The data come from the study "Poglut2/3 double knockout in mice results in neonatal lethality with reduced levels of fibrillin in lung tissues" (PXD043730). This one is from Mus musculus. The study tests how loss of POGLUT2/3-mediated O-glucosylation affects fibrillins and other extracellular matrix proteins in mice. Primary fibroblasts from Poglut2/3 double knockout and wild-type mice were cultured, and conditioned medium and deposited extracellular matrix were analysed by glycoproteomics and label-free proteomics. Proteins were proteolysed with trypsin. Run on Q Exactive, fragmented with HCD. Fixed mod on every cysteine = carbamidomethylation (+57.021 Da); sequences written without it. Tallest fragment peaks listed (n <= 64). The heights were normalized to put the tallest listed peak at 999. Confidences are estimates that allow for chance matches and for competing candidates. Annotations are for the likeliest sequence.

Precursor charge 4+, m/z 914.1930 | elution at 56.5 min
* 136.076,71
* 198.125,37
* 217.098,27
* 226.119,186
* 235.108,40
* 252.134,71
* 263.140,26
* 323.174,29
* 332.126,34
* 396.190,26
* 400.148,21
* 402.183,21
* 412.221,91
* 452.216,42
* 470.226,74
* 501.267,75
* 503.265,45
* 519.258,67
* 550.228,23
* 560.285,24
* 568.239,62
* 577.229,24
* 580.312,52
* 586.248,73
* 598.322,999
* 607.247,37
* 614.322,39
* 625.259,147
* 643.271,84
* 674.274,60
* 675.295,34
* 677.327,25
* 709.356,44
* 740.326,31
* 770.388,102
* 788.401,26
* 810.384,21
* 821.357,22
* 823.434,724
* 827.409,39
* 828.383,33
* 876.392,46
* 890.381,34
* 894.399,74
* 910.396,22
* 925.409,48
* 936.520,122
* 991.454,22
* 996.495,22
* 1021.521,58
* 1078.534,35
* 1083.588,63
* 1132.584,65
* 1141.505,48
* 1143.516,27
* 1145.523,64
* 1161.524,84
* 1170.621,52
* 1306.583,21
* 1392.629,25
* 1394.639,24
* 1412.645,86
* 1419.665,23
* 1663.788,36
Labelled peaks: y4 = 501.267; y5 = 598.322; y7 = 823.434; y7²⁺ = 412.221; y8 = 936.520; y9 = 1083.588; y10 = 1170.621; b7 = 586.248; b8 = 643.271; b9 = 740.326; b11 = 894.399; b12 = 991.454; b14 = 1161.524; b17 = 1412.645; b20 = 1663.788; y5-H2O = 580.312; y6-NH3 = 709.356; b5-H2O = 400.148; b7-H2O = 568.239; b8-H2O = 625.259; b11-H2O = 876.392; b14-H2O = 1143.516; b17-H2O = 1394.639; int(PQ-CO) = 198.125; int(FS-H2O) = 217.098; int(PQ) = 226.119; int(FS) = 235.108; int(GPP) = 252.134; int(PQP) = 323.174; int(PPSGG) = 396.190; int(PPQE) = 452.216; int(PPGPPG) = 503.265; int(PPGPP(+15.99)G) = 519.258; int(PSGGYD) = 577.229; int(PQPPQE) = 677.327; imm. Y = 136.076
Putative peptide: TGDSGPAGPPGPP(+15.99)GPPGPPGPPSGGYDFSFLPQPPQEK
Match probability: 30%
Competing matches: TGDSGPAGPPGPPGPP(+15.99)GPPGPPSGGYDFSFLPQPPQEK, 5%
Same sequence; the site is what is uncertain.